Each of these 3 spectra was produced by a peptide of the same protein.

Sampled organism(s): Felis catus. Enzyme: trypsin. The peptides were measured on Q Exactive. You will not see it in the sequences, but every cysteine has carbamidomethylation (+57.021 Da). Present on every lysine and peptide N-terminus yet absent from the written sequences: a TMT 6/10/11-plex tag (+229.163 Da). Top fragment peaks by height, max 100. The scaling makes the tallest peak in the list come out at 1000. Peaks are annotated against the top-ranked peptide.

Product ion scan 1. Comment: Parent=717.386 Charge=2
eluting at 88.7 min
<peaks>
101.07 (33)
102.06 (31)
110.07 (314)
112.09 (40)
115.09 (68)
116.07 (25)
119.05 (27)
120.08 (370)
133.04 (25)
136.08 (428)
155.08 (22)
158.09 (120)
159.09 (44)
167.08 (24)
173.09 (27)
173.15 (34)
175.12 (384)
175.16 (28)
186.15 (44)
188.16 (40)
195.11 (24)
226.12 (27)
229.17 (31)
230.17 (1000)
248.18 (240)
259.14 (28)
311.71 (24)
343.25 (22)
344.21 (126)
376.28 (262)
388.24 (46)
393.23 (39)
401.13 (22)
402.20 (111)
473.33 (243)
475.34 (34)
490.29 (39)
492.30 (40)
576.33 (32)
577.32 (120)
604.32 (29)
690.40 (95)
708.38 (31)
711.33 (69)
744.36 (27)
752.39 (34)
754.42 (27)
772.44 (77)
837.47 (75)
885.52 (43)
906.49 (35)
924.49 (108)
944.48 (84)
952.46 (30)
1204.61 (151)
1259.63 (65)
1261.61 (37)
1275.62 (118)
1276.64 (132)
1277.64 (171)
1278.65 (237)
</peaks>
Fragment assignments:
* 175.12 = y1 +R
* 744.36 = y6
* 944.48 = y8 +SL
* 490.29 = b2 +PY
* 577.32 = b3 +S
* 690.40 = b4 +L
* 837.47 = b5 +F
* 924.49 = b6 +S
* 1259.63 = b9 +YAT
* 158.09 = y1-NH3
* 259.14 = y2-NH3
* 906.49 = b6-H2O
* 708.38 = prec-H2O++
* 112.09 = R-NH3 immonium
* 120.08 = F immonium
* 136.08 = Y immonium
* 230.17 = tag ion
Top hit: PYSLFSYATR (99%)

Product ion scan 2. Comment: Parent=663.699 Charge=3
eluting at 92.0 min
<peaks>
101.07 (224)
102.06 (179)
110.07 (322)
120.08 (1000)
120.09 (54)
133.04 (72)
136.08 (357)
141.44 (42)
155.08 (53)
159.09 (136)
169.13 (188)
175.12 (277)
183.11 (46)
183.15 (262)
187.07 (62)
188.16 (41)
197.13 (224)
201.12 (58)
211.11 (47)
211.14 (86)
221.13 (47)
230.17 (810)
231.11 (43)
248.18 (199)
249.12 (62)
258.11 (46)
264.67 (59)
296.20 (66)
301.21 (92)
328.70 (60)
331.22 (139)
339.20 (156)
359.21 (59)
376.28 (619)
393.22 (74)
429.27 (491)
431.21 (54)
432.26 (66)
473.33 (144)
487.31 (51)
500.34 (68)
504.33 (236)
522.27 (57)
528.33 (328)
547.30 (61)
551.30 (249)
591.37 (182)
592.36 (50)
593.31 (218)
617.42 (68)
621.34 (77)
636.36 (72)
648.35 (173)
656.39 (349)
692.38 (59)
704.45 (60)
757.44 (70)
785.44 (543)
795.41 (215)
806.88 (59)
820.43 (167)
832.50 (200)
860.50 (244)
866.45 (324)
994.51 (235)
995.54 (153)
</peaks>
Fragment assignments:
* 175.12 = y1 +R
* 547.30 = y4 +VCL
* 648.35 = y5 +T
* 795.41 = y6 +F
* 866.45 = y7 +A
* 994.51 = y8 +Q
* 301.21 = b1 +A
* 429.27 = b2 +Q
* 528.33 = b3 +V
* 656.39 = b4 +Q
* 785.44 = b5 +E
* 431.21 = y3-NH3
* 500.34 = a3
* 757.44 = a5
* 339.20 = int PLQ
* 101.07 = Q immonium
* 102.06 = E immonium
* 120.08 = F immonium
* 133.04 = C(cam) immonium
* 230.17 = tag ion
Top hit: AQVQEPLQAFTVCLR (99%)

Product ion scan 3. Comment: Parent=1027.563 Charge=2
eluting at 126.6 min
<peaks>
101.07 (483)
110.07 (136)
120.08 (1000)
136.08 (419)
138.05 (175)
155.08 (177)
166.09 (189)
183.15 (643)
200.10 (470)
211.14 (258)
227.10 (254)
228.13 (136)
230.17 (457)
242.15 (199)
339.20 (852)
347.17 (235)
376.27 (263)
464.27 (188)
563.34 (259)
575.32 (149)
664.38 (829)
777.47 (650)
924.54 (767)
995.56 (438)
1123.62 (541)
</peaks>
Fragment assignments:
* 166.09 = y1 +F
* 575.32 = y5
* 464.27 = b2 +SF
* 563.34 = b3 +V
* 664.38 = b4 +T
* 777.47 = b5 +L
* 924.54 = b6 +F
* 995.56 = b7 +A
* 1123.62 = b8 +Q
* 347.17 = y3-H2O
* 183.15 = int PL-CO
* 200.10 = int AQ
* 211.14 = int PL
* 227.10 = int EP
* 228.13 = int QV
* 242.15 = int LQ
* 339.20 = int PLQ
* 101.07 = Q immonium
* 120.08 = F immonium
* 230.17 = tag ion
Top hit: SFVTLFAQVQEPLQAF (99%)

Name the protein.
Pentraxin family member (CRP, A0ABI7XJI2).

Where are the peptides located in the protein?
SFVTLFAQVQEPLQAF (37-52), AQVQEPLQAFTVCLR (43-57), PYSLFSYATR (65-74).

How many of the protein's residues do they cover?
Together they cover 31 out of 223 residues (14%).